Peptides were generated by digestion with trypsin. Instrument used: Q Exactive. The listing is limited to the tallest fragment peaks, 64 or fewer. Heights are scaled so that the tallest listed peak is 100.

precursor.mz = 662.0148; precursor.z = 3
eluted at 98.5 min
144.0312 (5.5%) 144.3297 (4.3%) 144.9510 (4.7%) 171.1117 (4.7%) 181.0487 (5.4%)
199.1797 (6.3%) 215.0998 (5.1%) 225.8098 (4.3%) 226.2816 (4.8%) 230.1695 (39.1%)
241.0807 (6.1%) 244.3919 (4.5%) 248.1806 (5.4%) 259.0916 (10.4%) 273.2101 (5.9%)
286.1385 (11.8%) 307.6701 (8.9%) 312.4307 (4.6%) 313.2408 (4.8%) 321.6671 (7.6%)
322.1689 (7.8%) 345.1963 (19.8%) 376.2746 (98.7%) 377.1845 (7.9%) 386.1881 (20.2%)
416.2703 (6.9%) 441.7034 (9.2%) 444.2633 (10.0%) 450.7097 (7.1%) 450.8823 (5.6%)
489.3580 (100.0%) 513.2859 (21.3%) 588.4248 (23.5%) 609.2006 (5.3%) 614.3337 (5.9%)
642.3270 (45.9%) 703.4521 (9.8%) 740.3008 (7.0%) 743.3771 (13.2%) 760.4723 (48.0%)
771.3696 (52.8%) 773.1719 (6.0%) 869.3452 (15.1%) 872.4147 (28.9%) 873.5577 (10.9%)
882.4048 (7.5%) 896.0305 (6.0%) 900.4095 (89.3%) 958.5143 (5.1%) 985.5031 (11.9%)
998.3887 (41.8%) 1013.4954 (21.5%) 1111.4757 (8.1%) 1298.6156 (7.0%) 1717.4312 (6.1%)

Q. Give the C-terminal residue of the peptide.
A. K (lysine).

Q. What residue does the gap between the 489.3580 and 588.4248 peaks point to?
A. The spacing comes out at 99.0668. That corresponds to valine (V), residue mass 99.0684.

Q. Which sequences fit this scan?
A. [TMT6plex]-DVS[Phospho]EEELLGDVLK[TMT6plex]
Chance of being right: 0.99

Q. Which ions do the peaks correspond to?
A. int. LG 171.1117 | int. DV 215.0998 | whole tag 230.1695 | int. EE-H2O 241.0807 | int. EE 259.0916 | int. LGD 286.1385 | b1 345.1963 | y1 376.2746 | a2 416.2703 | b2 444.2633 | y2 489.3580 | b3-H3PO4 513.2859 | y3 588.4248 | b4-H3PO4 642.3270 | y4 703.4521 | b4 740.3008 | y5 760.4723 | b5-H3PO4 771.3696 | b5 869.3452 | y6 873.5577 | b6-H3PO4 900.4095 | b6 998.3887 | b7-H3PO4 1013.4954 | b7 1111.4757 | b10-H3PO4 1298.6156

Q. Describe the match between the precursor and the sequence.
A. Calculation gives m/z 662.0146, hence an error of +0.3 ppm.